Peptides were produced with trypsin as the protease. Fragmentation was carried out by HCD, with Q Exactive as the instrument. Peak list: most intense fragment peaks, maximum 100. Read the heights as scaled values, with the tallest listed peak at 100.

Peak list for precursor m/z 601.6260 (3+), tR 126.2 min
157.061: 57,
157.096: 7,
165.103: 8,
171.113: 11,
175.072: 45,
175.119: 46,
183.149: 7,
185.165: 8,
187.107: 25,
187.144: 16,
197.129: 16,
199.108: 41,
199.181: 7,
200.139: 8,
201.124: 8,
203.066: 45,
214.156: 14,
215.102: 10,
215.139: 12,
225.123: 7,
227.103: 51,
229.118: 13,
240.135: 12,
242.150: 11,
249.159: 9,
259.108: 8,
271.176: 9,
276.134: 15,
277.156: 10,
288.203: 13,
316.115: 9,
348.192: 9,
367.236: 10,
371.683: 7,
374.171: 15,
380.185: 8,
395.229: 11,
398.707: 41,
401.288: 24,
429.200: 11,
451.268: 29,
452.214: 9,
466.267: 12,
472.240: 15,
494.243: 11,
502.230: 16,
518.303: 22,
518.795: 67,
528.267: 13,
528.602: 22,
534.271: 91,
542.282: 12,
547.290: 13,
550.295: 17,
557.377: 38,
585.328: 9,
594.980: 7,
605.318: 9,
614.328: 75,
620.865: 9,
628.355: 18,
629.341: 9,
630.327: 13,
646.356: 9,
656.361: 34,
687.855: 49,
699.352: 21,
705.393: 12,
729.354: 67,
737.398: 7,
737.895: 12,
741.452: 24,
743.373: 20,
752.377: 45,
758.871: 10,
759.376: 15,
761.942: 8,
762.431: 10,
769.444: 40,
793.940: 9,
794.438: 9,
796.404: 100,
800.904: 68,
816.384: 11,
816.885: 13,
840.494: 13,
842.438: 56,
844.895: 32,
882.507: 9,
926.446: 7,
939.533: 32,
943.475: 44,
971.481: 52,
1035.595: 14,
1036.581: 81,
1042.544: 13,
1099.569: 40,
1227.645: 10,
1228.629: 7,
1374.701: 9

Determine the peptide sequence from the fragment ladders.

Precursor m/z 601.6260, charge 3+, neutral mass 1801.856 Da.

y series, read from the C-terminus, beginning at water plus a proton (19.018):
y1 175.119: +156.101 = R
y2 288.203: +113.084 = L/I
y3 451.268: +163.065 = Y
y4 614.328: +163.060 = Y
y5 729.354: +115.026 = D
y6 842.438: +113.084 = L/I
y7 971.481: +129.043 = E
y8 1099.569: +128.088 = K
y9 1227.645: +128.076 = Q
y10 1374.701: +147.056 = F
Gap between the last y ion and the whole peptide (MH+): 428.16 = an unread stretch

Sequence with mass gaps: [gap 428.16]FQKELDYYLR. Leu and Ile weigh the same, so both are written L.

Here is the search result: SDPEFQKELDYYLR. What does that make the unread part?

Gap 428.16 -> SDPE (428.154)
Whole peptide: calculated 1801.852 Da, measured 1801.856.

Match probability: 99%
Peak annotations:
ion	m/z
y1+	175.119
y2+	288.203
y3+	451.268
y4+	614.328
y5+	729.354
y6+	842.438
y7+	971.481
y8+	1099.569
y8++	550.295
y9+	1227.645
y10+	1374.701
y10++	687.855
y11++	752.377
y12++	800.904
y12+++	534.271
b2+	203.066
y2-NH3+	271.176
y9-H2O++	605.318
y11-H2O++	743.373
a2+	175.072
int. PEF	374.171
int. PEFQ	502.230
int. PEFQK	630.327